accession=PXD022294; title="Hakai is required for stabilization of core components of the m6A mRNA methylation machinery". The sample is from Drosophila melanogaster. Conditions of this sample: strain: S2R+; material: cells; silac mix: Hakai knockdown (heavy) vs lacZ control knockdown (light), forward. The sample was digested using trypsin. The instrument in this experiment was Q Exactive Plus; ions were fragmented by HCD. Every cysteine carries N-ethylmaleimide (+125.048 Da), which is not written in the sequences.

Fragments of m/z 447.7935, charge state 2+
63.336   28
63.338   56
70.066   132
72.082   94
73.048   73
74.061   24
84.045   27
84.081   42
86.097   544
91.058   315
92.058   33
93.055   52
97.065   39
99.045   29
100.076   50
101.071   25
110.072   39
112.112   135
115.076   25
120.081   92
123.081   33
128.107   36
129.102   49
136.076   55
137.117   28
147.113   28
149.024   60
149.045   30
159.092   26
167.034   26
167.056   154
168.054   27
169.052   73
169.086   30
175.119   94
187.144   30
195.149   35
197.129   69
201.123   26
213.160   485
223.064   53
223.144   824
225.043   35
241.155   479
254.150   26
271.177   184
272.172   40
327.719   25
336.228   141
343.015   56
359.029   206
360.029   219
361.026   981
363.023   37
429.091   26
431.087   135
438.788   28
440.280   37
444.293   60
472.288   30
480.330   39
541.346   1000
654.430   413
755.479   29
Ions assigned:
- 70.066: Imm-P
- 72.082: Imm-V
- 74.061: Imm-T
- 86.097: Imm-L/I
- 112.112: a1
- 175.119: y1
- 213.160: a2
- 223.144: b2-H2O
- 241.155: b2
- 254.150: internal PGV
- 271.177: y5²⁺
- 327.719: y6²⁺
- 336.228: b3-H2O
- 438.788: precursor-H2O²⁺
- 444.293: y4
- 541.346: y5
- 654.430: y6
- 755.479: y7
Putative IDs:
* [+26.0157]-ITLPGVLR (prob. 0.85)
* something else (prob. 0.15)
PTMs: an acetaldehyde adduct on the N-terminus
Share of listed intensity explained: 56%
Bond coverage: 5 of 7
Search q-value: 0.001
Residues whose order the peaks leave open: G5-L7